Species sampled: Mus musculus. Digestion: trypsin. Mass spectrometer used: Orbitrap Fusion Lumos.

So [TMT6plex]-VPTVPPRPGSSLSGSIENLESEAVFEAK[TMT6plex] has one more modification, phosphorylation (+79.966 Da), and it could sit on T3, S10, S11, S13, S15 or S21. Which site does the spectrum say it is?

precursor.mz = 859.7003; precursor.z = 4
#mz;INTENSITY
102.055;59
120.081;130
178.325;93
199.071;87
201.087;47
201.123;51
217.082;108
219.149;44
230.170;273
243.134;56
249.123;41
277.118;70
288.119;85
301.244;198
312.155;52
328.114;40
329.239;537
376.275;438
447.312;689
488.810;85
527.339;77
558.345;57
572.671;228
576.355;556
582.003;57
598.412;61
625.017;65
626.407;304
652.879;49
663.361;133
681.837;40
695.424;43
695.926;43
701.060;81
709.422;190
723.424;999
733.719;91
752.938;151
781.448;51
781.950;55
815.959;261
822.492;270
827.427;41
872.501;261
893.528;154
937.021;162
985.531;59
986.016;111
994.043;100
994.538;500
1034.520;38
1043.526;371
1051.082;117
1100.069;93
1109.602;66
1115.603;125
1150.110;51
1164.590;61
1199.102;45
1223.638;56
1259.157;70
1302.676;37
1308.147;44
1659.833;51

The site is S15, and the peptide is written [TMT6plex]-VPTVPPRPGSSLSGS[Phospho]IENLESEAVFEAK[TMT6plex]. There is a fit between b13++ at 752.938 and b14++ at 781.448 and S15, and none between b13++ at 752.938 and b14++ at 781.448 and S13. Placement on S15 fits b12++ at 709.422, b13++ at 752.938 and b14++ at 781.448; placement on S11 does not. On the basis of b12++ at 709.422, b13++ at 752.938 and b14++ at 781.448, the site that fits is S15, not S10.

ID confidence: near certain, 98%
Annotated peaks:
mz,ion
723.424,y4+
447.312,y2+
576.355,y3+
329.239,b1+
376.275,y1+
626.407,b4+
230.170,cleaved tag
822.492,y5+
815.959,b15-H3PO4++
872.501,b16-H3PO4++
301.244,a1+
709.422,b12++
937.021,b17-H3PO4++
893.528,y6+
752.938,b13++
120.081,Imm-F
986.016,b17++
217.082,int(ES)
994.043,b18-H3PO4++
199.071,int(ES-H2O)
488.810,b7++
288.119,int(SEA)
527.339,b3+
277.118,int(FE)
1109.602,y8+
598.412,a4+
102.055,Imm-E
558.345,y3-H2O+
243.134,int(IE)
781.950,b14++ isotope
201.123,int(TV)
781.448,b14++
652.879,b11++
201.087,int(EA)
1199.102,b21-NH3++
249.123,int(FE-CO)
1034.520,b18-NH3++